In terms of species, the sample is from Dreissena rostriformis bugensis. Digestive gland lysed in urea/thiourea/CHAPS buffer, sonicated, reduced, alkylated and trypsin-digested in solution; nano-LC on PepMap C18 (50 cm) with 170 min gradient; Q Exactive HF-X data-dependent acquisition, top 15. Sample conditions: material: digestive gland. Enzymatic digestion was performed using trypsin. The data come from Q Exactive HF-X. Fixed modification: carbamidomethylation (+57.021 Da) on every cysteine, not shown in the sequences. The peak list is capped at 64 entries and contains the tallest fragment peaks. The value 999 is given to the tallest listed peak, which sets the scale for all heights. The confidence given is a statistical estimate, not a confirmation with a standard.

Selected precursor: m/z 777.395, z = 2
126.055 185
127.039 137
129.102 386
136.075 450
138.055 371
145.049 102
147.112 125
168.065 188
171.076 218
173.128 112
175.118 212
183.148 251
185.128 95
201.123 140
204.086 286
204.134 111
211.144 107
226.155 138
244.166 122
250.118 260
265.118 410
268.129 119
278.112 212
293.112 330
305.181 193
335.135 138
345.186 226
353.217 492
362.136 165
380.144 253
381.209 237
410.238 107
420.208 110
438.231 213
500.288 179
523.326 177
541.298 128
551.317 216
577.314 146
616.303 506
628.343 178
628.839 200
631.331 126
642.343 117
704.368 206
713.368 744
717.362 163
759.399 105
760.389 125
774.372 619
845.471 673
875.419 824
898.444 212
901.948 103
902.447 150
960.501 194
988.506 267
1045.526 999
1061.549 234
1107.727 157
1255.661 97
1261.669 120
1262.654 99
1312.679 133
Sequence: YESLTDPSKLDTGK
P(correct): 0.90
Molecular formula: C67H108N16O26
Calculated mass: 1552.7621 Da
Matched intensity: 27%
Backbone bonds with an ion: 9 of 13
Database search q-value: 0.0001
Measured neutral mass: 1552.775 Da
Peak assignments: 129.102 y(1)-H2O, 136.075 imm(Y), 147.112 y(1), 204.134 y(2), 265.118 a(2), 293.112 b(2), 305.181 y(3), 362.136 b(3)-H2O, 380.144 b(3), 420.208 y(4), 541.298 internal-PSKLD, 631.331 y(12)(2+), 642.343 internal-PSKLDT, 845.471 y(8), 960.501 y(9), 1061.549 y(10), 1261.669 y(12)